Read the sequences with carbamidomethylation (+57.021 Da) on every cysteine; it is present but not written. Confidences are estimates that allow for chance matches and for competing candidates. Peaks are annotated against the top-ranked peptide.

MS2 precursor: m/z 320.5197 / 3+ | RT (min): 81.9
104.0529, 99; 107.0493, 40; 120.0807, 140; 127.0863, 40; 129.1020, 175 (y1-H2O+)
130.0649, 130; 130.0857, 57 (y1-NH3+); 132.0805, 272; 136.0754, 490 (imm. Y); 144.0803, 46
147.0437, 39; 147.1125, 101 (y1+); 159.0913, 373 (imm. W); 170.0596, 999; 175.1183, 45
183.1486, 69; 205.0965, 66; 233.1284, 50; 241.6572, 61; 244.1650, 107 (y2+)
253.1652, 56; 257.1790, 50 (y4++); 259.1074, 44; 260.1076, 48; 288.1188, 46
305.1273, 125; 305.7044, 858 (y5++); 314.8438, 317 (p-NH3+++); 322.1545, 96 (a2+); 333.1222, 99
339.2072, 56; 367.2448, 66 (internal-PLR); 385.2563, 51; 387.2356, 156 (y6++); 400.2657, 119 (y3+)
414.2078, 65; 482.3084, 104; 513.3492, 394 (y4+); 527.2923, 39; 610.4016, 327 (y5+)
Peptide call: WYPLRPK, very strong, 99%
Mods: none
Elemental formula: C48H70N12O9
Mass error: -1.7 ppm
Source protein: Kinetochore-associated protein NSL1 homolog (NSL1, Q96IY1)
Protein positions: 269-275
Protein's organism: Homo sapiens
Precursor neutral mass: 958.537 Da
Residues whose order the peaks leave open: none

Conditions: The material is from Homo sapiens. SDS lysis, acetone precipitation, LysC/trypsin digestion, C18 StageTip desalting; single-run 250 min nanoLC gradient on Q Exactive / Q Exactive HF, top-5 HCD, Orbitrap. Sample conditions: material: cell line; strain: 59M. The digesting enzyme was trypsin. Peptides were fragmented with HCD.